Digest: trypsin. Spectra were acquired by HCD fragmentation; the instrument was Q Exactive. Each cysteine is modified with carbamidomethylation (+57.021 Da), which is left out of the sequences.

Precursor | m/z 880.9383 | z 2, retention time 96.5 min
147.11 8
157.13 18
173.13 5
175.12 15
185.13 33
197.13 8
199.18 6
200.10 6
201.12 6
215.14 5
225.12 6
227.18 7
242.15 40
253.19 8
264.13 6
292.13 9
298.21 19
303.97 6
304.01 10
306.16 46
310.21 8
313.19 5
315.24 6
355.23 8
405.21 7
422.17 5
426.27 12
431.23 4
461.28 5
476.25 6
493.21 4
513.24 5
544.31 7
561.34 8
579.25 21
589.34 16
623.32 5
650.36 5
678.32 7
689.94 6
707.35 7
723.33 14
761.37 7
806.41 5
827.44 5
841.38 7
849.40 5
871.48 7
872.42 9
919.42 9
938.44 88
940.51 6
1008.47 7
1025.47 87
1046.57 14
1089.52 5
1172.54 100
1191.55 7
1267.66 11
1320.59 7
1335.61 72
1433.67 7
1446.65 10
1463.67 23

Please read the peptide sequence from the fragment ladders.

The precursor at m/z 880.9383, charge 2+, has a neutral mass of 1759.862 Da.

Reading the y ions from the C-terminus, with water plus a proton (19.018) as the start:
y1 175.12: +156.10 = R
y2 306.16: +131.04 = M
y? 579.25: +273.09 = residues left unassigned
y? 678.32: +99.07 = V
y? 841.38: +163.06 = Y
y? 938.44: +97.06 = P
y? 1025.47: +87.03 = S
y? 1172.54: +147.07 = F
y? 1335.61: +163.07 = Y
y? 1463.67: +128.06 = Q
Intact peptide (MH+) less the final y ion: 297.20 = residues left unassigned

b ions read from the N-terminal end; the starting point is a proton (1.007):
b2 185.13: +184.12 = a gap (could be A + L/I, in either order)
b3 298.21: +113.08 = L/I
b4 426.27: +128.06 = Q
b5 589.34: +163.07 = Y

What the steps support is {184.12}LQYFSPYV{273.09}MR; they leave the rest open. Leu and Ile weigh the same, so both are written L.

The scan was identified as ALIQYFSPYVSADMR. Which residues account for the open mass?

184.12 = AL (calculated 184.121)
273.09 = SAD (calculated 273.096)
The peptide's calculated mass is 1759.860 Da.

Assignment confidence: confident
Fragment ions: y1+ +R = 175.12, y2+ +M = 306.16, y5+ +SAD = 579.25, y6+ +V = 678.32, y7+ +Y = 841.38, y8+ +P = 938.44, y9+ +S = 1025.47, y9++ = 513.24, y10+ +F = 1172.54, y11+ +Y = 1335.61, y12+ +Q = 1463.67, b2+ +AL = 185.13, b3+ +I = 298.21, b4+ +Q = 426.27, b5+ +Y = 589.34, y12-NH3+ = 1446.65, y12-H2O++ = 723.33, b7-NH3+ = 806.41, a2+ = 157.13, a5+ = 561.34, prec-NH3++ = 872.42, int LI-CO = 199.18, int LI = 227.18, int IQ = 242.15, int QY-CO = 264.13, int QY = 292.13, int LIQ = 355.23, int IQY = 405.21